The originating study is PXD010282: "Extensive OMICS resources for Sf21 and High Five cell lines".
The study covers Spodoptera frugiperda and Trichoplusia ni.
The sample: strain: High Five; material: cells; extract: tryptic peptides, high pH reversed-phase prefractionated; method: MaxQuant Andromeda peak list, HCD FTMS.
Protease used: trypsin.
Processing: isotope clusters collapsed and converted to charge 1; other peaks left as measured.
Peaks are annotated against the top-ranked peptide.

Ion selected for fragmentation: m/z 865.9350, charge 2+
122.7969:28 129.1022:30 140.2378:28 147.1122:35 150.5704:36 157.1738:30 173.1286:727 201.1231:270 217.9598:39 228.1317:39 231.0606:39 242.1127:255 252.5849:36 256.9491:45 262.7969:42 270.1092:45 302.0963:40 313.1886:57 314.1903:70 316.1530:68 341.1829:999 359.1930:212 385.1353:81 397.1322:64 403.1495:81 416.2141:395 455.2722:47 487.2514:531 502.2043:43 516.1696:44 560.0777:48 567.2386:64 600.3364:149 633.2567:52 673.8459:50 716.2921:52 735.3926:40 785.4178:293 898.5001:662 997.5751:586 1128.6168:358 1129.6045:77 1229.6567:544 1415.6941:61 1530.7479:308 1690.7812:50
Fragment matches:
147.1122: y1
359.1930: y3
416.2141: y4
487.2514: y5
600.3364: y6
785.4178: y8
898.5001: y9
997.5751: y10
1128.6168: y11
1229.6567: y12
1530.7479: y15
201.1231: b2
316.1530: b3
129.1022: y1-H2O
341.1829: y3-H2O
716.2921: b7-H2O
173.1286: a2
231.0606: DD internal
270.1092: GPD internal
302.0963: DDA internal
313.1886: AIAG internal
403.1495: DDAT internal
Best hit: TVDDATMVLNAIAGPDK
Confidence: 99%
Other candidates: nothing close
Theoretical neutral mass: 1729.8557 Da; Mass error: -0.1 ppm; Share of listed intensity explained: 83%; Cleavages seen: 12 of 16; Observed mass: 1729.855 Da; Order taken from the database: T1-V2, D4-A5, N10-A11, P15-D16